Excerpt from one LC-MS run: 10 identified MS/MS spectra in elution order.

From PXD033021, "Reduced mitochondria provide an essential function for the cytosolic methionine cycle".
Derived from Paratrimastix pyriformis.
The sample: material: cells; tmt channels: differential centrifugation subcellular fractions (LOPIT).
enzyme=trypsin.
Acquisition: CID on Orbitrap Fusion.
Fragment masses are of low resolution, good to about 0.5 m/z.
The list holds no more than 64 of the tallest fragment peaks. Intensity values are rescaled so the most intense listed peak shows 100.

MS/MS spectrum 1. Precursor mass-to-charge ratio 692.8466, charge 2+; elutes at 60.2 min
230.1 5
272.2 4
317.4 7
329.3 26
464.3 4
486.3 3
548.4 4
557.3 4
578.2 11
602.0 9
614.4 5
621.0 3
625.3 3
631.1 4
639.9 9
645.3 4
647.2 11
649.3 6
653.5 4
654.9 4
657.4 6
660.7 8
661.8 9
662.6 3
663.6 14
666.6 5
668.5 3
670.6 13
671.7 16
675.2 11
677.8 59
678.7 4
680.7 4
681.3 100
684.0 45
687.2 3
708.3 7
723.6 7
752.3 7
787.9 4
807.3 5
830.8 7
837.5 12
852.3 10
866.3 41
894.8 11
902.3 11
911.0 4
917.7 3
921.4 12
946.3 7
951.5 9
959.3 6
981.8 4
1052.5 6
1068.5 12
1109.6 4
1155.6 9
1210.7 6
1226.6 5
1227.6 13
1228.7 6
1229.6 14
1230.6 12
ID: [TMT6plex]-SFNVC[Carbamidomethyl]NTGTR
Confidence: 0.99
Lower-ranked matches: -
Mass error: +1.3 ppm
Intensity explained: 20%
Source protein: Hydrocephalus-inducing protein (PAPYR_1599, A0ABQ8UU02)
Protein positions: 126-135
Taxon: Paratrimastix pyriformis
Precursor neutral mass: 1383.679 Da
Identified fragments:
b1 317.4
b2 464.3
y5 548.4
b3 578.2
prec-H2O++ 684.0
y6 708.3
b5 837.5
y8 921.4
b6 951.5
b7 1052.5
y9 1068.5
b8 1109.6
b9 1210.7

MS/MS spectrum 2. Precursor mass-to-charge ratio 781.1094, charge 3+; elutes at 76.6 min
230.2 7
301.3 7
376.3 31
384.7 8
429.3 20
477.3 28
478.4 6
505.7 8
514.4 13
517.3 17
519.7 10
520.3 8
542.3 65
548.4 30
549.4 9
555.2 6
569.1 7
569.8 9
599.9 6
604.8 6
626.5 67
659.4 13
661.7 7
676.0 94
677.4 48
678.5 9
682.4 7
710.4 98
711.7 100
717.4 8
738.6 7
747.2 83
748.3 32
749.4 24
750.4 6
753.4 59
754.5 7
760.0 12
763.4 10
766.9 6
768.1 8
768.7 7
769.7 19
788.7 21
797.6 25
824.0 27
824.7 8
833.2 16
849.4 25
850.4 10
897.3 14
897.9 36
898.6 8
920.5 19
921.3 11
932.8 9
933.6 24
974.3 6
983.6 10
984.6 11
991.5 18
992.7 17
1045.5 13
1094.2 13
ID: [TMT6plex]-K[TMT6plex]YC[Carbamidomethyl]QVNVAATAEATK[TMT6plex]
Confidence: 0.99
Lower-ranked matches: -
Mass error: -0.7 ppm
Intensity explained: 53%
Source protein: Phosphoserine aminotransferase (PAPYR_1542, A0ABQ8URU9)
Protein positions: 117-131
Taxon: Paratrimastix pyriformis
Precursor neutral mass: 2340.306 Da
Identified fragments:
y1 376.3
y2 477.3
y2 isotope 478.4
b4++ 519.7
y3 548.4
y3 isotope 549.4
b5++ 569.8
b6++ 626.5
y4-H2O 659.4
b7++ 676.0
y4 677.4
y4 isotope 678.5
b8++ 711.7
b9++ 747.2
b10++ 797.6
b11-H2O++ 824.0
b11++ 833.2
y6 849.4
y6 isotope 850.4
b12++ 897.9
y7 920.5
y7 isotope 921.3
b14++ 983.6
y8 991.5

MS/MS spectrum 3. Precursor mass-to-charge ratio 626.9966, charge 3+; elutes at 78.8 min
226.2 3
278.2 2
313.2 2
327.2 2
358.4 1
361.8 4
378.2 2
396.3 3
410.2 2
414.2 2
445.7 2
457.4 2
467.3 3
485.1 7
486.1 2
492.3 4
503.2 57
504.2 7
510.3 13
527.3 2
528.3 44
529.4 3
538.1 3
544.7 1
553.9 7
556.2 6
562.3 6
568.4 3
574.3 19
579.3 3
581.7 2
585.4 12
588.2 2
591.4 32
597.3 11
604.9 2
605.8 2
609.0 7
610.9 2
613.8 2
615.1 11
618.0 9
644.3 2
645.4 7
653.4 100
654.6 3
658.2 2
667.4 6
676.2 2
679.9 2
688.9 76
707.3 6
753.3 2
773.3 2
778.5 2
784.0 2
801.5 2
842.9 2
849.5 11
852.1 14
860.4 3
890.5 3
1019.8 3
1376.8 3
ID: [TMT6plex]-GVAAPPPAESQAAPQTSA
Confidence: 0.99
Lower-ranked matches: -
Mass error: -0.3 ppm
Intensity explained: 69%
Source protein: Methyltransferase type 11 domain-containing protein (PAPYR_6439, A0ABQ8UF84)
Protein positions: 200-217
Taxon: Paratrimastix pyriformis
Precursor neutral mass: 1877.968 Da
Identified fragments:
y3 278.2
b3 457.4
y5 503.2
y5 isotope 504.2
b9++ or b4-H2O 510.3
b4 528.3
b4 isotope 529.4
b10++ 553.9
y6 574.3
a5 597.3
b11-H2O++ 609.0
b11++ 618.0
y7 645.4
b12++ 653.4
b13-H2O++ 679.9
b13++ 688.9
b16++ 852.1
y9 860.4
b8 890.5
b9 1019.8
b13 1376.8

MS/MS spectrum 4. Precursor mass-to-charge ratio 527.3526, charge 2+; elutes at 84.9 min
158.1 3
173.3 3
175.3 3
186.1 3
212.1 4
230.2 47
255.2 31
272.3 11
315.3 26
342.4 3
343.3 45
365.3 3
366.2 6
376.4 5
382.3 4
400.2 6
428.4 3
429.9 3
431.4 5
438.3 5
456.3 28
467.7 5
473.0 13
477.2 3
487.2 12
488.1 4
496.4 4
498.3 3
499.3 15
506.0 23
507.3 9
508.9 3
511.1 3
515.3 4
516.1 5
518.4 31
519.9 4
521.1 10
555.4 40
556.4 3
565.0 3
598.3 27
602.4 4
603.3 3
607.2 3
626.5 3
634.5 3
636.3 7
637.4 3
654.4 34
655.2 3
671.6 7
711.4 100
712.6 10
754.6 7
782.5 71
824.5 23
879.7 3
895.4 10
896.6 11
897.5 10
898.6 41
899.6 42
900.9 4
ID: [TMT6plex]-ILVVQPR
Confidence: 0.99
Lower-ranked matches: -
Mass error: -0.2 ppm
Intensity explained: 52%
Source protein: ATP-dependent RNA helicase TDRD9 (PAPYR_10848, A0ABQ8U524)
Protein positions: 197-203
Taxon: Paratrimastix pyriformis
Precursor neutral mass: 1052.691 Da
Identified fragments:
y1-NH3 158.1
y2 272.3
a1 315.3
b1 343.3
y3-H2O 382.3
y3 400.2
b2-H2O 438.3
b2 456.3
y4 499.3
prec-H2O++ 518.4
b3 555.4
b3 isotope 556.4
y5 598.3
a4 626.5
b4 654.4
y6 711.4
b5 782.5
b6 879.7

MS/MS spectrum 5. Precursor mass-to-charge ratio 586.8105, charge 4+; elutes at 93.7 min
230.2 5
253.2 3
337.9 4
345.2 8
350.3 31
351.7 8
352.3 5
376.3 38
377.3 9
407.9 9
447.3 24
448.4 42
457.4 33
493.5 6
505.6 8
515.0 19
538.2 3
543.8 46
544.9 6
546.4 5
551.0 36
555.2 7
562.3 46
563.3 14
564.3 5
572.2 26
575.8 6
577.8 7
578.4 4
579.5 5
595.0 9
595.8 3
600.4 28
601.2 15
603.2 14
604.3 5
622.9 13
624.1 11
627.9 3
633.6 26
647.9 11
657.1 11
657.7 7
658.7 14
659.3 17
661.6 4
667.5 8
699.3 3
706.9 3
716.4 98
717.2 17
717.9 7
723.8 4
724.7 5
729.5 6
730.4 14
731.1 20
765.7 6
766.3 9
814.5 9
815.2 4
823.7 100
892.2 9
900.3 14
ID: [TMT6plex]-DK[TMT6plex]PWDTDDVDHWK[TMT6plex]
Confidence: 0.99
Lower-ranked matches: -
Mass error: +1.1 ppm
Intensity explained: 55%
Source protein: KRR1 small subunit processome component (PAPYR_3684, A0ABQ8UPA3)
Protein positions: 28-40
Taxon: Paratrimastix pyriformis
Precursor neutral mass: 2343.213 Da
Identified fragments:
b1 345.2
y3++ 350.3
b2++ 351.7
y1 376.3
y1 isotope 377.3
y4++ 407.9
y5++ 457.4
y6++ 515.0
b5++ 551.0
y2 562.3
y2 isotope 563.3
y7++ 572.2
y8++ 622.9
b7++ 659.3
y12+++ 667.5
y3 699.3
b8++ 716.4
b9++ 766.3
y4 814.5
b10++ 823.7
b11++ 892.2

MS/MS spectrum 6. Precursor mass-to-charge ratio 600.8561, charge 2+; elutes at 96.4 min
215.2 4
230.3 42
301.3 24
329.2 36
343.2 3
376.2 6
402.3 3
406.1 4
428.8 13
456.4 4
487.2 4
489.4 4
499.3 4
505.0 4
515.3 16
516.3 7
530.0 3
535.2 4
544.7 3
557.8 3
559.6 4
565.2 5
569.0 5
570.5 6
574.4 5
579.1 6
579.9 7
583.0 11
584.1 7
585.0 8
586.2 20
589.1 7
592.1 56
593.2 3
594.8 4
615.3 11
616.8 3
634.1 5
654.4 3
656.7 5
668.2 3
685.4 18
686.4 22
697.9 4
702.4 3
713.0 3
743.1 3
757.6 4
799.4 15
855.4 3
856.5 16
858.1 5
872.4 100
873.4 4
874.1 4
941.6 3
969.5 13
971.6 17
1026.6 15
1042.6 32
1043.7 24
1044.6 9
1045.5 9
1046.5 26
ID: [TMT6plex]-VWAVNGLGR
Confidence: 0.99
Lower-ranked matches: -
Mass error: -0.1 ppm
Intensity explained: 52%
Source protein: Fibronectin type-III domain-containing protein (PAPYR_4, A0ABQ8UWH0)
Protein positions: 127-135
Taxon: Paratrimastix pyriformis
Precursor neutral mass: 1199.698 Da
Identified fragments:
a1 301.3
b1 329.2
y4 402.3
y5-NH3 499.3
b2 515.3
b3 586.2
prec-H2O++ 592.1
y6 615.3
b4 685.4
y7 686.4
b5 799.4
y8-NH3 855.4
b6 856.5
y8 872.4
y8 isotope 873.4
a7 941.6
b7 969.5
b8 1026.6

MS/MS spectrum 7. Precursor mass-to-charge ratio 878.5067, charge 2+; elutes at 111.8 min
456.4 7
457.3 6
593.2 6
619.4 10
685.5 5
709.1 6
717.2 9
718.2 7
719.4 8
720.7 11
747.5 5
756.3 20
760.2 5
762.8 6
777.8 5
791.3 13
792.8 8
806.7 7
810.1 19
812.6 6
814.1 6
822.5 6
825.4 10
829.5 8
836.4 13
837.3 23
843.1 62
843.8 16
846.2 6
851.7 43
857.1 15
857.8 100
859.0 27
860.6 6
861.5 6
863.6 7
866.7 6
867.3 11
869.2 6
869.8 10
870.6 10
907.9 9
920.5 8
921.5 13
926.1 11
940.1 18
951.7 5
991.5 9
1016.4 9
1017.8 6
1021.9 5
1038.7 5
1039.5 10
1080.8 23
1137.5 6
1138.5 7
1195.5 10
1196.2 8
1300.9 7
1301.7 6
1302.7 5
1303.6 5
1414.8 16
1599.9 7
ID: [TMT6plex]-ILYVSDGQFQK[TMT6plex]
Confidence: 0.90
Lower-ranked matches: -
Mass error: +0.9 ppm
Intensity explained: 8%
Source protein: ABC transporter H family member 2 (PAPYR_9321, A0ABQ8UCT6)
Protein positions: 264-274
Taxon: Paratrimastix pyriformis
Precursor neutral mass: 1754.999 Da
Identified fragments:
b2 456.4
b3 619.4
y5 836.4
prec-H2O++ 869.8
b6 920.5
y6 951.7
y7 1038.7
y8 1137.5

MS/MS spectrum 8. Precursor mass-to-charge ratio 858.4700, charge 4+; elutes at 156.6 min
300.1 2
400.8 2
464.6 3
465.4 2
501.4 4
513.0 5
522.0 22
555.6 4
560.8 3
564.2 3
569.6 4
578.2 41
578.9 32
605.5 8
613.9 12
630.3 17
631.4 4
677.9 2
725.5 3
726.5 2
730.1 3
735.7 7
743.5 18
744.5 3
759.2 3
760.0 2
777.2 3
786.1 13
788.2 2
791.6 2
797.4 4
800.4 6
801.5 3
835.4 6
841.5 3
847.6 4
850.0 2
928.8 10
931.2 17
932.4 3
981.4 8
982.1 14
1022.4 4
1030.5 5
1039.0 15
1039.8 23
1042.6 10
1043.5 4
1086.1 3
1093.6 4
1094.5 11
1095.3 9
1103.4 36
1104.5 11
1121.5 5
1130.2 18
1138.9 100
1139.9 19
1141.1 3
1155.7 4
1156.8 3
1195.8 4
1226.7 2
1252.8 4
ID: [TMT6plex]-ATVEIGQNIAQDTFPVLVLVAPNDHVVDAR
Confidence: 0.90
Lower-ranked matches: -
Mass error: +1.5 ppm
Intensity explained: 60%
Source protein: Alpha/beta hydrolase (PAPYR_7839, A0ABQ8UHB1)
Protein positions: 215-244
Taxon: Paratrimastix pyriformis
Precursor neutral mass: 3429.851 Da
Identified fragments:
b3 501.4
b8++ 522.0
b9++ 578.2
b10++ 613.9
b4 630.3
b4 isotope 631.4
b5-H2O 725.5
b5 743.5
b5 isotope 744.5
b13++ 786.1
b7 or y26-H2O+++ 928.8
y17++ 931.2
y18++ 981.4
y9 1022.4
y19++ 1039.0
b8 1042.6
b8 isotope 1043.5
y10 1093.6
y20-H2O++ or y20-NH3++ 1094.5
y20++ 1103.4
y21++ 1138.9
b9 1155.7
b9 isotope 1156.8
b10 1226.7

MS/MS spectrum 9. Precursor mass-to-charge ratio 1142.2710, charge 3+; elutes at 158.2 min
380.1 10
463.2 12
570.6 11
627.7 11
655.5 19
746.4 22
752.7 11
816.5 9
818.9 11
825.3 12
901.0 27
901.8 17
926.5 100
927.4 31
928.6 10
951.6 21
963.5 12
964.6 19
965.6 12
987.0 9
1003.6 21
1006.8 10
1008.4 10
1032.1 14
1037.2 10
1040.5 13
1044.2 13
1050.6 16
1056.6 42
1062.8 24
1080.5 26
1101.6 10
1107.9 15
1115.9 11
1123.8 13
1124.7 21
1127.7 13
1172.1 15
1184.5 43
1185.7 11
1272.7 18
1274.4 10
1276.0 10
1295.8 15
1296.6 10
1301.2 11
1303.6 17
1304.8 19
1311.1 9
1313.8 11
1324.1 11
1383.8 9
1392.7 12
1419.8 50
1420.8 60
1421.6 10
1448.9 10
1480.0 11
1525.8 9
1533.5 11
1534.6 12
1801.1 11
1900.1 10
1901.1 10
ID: [TMT6plex]-LALQC[Carbamidomethyl]PC[Carbamidomethyl]SLFPGQVVLVEGSNPGGDQILAR
Confidence: 0.90
Lower-ranked matches: -
Mass error: +1.9 ppm
Intensity explained: 39%
Source protein: DNA polymerase alpha subunit B (PAPYR_1453, A0ABQ8UTE1)
Protein positions: 149-178
Taxon: Paratrimastix pyriformis
Precursor neutral mass: 3423.791 Da
Identified fragments:
b4 655.5
y9 926.5
y9 isotope 927.4
y20++ 1003.6
y10 1040.5
b17++ 1056.6
y22-H2O++ 1124.7
y11 1127.7
y12 1184.5
y12 isotope 1185.7
b9 1272.7
y13 1313.8
b10 1419.8
y15 1525.8
b14 1801.1
b15 1900.1
b15 isotope 1901.1

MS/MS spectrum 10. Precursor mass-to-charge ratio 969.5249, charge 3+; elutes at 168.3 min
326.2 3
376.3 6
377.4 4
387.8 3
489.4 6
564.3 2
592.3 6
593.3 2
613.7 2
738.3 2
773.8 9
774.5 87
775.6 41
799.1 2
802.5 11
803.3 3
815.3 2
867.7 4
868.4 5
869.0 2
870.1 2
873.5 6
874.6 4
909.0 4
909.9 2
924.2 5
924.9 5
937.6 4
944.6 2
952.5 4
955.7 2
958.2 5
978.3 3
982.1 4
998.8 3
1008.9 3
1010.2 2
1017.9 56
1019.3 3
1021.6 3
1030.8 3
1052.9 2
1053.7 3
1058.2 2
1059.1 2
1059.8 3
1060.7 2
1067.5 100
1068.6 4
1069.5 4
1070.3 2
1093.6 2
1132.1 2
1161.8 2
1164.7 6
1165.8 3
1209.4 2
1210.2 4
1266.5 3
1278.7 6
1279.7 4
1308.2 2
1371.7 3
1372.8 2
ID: [TMT6plex]-FSQPLYQANPVEMLDAVPGMIK[TMT6plex]
Confidence: 0.99
Lower-ranked matches: -
Mass error: +1.4 ppm
Intensity explained: 75%
Source protein: Dynein heavy chain 5 (PAPYR_5946, A0ABQ8UM14)
Protein positions: 335-356
Taxon: Paratrimastix pyriformis
Precursor neutral mass: 2905.553 Da
Identified fragments:
y1 376.3
y5++ 387.8
y2 489.4
b3 592.3
b3 isotope 593.3
y5 774.5
y5 isotope 775.6
b5 802.5
b5 isotope 803.3
y6 873.5
y6 isotope 874.6
a6 937.6
y7 944.6
b15++ 982.1
b16++ 1017.9
b17-H2O++ 1058.2
b17++ 1067.5
b7 1093.6
b8 1164.7
b8 isotope 1165.8
b9 1278.7
b9 isotope 1279.7